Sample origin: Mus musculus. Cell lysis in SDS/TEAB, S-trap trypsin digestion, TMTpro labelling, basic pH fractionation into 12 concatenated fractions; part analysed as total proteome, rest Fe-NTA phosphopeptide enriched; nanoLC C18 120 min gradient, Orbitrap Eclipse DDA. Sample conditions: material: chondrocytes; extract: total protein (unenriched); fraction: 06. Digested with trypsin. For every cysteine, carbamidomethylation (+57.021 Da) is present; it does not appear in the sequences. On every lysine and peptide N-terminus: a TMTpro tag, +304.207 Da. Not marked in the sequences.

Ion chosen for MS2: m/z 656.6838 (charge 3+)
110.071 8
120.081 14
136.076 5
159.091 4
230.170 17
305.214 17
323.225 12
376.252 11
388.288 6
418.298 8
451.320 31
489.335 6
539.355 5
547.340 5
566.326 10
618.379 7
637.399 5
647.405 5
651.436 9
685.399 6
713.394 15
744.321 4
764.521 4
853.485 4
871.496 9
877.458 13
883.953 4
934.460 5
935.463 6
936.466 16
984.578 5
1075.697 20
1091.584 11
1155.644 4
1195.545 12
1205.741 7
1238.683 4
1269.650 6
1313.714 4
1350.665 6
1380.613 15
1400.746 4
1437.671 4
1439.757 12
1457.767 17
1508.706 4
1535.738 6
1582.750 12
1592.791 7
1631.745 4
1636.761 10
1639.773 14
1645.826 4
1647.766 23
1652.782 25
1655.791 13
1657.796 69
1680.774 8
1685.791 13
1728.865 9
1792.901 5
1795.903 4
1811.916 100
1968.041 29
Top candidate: not identified